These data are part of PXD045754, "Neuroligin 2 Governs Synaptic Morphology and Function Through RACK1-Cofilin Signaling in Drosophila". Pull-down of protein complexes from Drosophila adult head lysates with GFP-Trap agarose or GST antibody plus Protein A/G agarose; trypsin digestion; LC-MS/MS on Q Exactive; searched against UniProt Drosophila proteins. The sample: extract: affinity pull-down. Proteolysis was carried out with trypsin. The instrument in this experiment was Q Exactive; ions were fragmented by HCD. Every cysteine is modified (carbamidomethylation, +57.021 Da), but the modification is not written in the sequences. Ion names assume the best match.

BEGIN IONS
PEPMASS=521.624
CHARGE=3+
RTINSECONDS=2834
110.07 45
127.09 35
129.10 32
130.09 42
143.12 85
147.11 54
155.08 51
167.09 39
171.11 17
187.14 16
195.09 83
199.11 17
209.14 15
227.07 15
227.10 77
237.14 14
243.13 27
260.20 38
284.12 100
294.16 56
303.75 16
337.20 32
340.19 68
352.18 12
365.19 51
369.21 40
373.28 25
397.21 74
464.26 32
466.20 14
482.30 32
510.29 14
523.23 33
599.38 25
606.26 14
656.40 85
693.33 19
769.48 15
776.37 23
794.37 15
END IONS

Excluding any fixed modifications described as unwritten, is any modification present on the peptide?
Modifications to report: none.

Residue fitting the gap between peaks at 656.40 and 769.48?
The spacing of 113.08 matches leucine or isoleucine (L/I), whose residue mass is 113.08.

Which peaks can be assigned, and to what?
147.11: y1
260.20: y2
373.28: y3
187.14: y3^2
599.38: y5
656.40: y6
769.48: y7
171.11: b2
365.19: b4
464.26: b5
693.33: b7
794.37: b8
129.10: y1-H2O
130.09: y1-NH3
776.37: b8-H2O
143.12: a2
337.20: a4
284.12: internal-GPE
294.16: internal-VGH
340.19: internal-PEL
369.21: internal-TLGP
397.21: internal-LGPE
466.20: internal-HVND
110.07: Imm-H

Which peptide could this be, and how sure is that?
AVGHVNDTLGPELIK
Estimated confidence: 0.99

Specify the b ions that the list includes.
b2, b4, b5, b7 and b8.